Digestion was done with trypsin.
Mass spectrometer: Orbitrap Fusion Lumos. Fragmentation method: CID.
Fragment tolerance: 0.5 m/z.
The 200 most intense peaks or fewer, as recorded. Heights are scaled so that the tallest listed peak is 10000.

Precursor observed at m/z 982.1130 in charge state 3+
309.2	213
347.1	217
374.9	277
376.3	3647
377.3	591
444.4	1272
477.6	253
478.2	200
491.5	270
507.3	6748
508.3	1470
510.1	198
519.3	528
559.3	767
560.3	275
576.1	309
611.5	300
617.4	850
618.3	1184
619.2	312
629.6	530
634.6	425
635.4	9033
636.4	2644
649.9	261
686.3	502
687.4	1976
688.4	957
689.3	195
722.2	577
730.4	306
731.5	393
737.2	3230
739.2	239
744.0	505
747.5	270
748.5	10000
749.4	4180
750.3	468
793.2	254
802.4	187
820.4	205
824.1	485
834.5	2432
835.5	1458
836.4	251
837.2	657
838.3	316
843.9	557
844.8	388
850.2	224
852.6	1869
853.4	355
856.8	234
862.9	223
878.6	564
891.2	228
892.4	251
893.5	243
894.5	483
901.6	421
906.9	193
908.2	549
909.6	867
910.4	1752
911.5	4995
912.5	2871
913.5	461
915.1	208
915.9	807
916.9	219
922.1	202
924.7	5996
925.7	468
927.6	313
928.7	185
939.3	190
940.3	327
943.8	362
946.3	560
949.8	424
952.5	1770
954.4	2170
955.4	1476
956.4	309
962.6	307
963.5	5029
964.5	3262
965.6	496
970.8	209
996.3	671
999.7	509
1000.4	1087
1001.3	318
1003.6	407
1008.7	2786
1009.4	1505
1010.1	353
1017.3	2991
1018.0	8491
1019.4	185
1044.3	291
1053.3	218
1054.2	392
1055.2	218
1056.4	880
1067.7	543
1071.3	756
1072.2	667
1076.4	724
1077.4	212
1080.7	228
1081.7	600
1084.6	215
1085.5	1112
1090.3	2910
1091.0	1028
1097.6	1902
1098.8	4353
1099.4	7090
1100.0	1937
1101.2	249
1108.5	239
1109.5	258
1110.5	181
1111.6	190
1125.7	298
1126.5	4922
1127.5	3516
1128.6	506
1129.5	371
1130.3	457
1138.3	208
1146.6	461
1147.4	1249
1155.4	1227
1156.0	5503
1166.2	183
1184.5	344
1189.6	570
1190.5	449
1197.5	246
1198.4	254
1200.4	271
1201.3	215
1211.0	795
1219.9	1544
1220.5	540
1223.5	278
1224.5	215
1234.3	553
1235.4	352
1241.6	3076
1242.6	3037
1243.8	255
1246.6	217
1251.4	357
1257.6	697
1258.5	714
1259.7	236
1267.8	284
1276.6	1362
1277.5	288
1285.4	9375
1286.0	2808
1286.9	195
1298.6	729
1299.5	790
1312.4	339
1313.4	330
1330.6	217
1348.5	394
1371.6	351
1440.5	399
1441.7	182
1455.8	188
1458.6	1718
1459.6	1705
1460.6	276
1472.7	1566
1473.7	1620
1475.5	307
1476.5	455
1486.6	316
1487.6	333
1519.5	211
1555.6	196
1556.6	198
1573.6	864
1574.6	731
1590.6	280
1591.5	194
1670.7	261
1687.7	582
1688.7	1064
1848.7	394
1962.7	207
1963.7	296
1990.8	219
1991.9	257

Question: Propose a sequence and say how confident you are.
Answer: [TMT6plex]-TIDQFEYDGC[Carbamidomethyl]DNC[Carbamidomethyl]DAYLQMK[TMT6plex] (0.99)

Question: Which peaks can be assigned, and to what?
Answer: 376.3 y1 | 377.3 y1 13C | 444.4 b2 | 507.3 y2 | 508.3 y2 13C | 559.3 b3 | 560.3 b3 13C | 617.4 y3-H2O | 618.3 y3-NH3 | 619.2 y3-NH3 13C | 635.4 y3 | 636.4 y3 13C | 687.4 b4 | 688.4 b4 13C | 748.5 y4 | 749.4 y4 13C | 834.5 b5 | 835.5 b5 13C | 852.6 y12^2 | 894.5 y5-NH3 | 911.5 y5 | 912.5 y5 13C | 915.9 b13-H2O^2 or b13-NH3^2 | 924.7 b13^2 | 963.5 b6 | 964.5 b6 13C | 1017.3 b15^2 | 1056.4 y15^2 | 1097.6 y7 | 1099.4 b16^2 | 1108.5 b7-H2O | 1126.5 b7 | 1127.5 b7 13C | 1155.4 b17^2 | 1219.9 b18^2 | 1223.5 b8-H2O | 1224.5 b8-H2O 13C | 1241.6 b8 | 1242.6 b8 13C | 1257.6 y8 | 1285.4 b19^2 | 1298.6 b9 | 1371.6 y9 | 1458.6 b10 | 1459.6 b10 13C | 1486.6 y10 | 1487.6 y10 13C | 1573.6 b11 | 1574.6 b11 13C | 1687.7 b12 | 1962.7 b14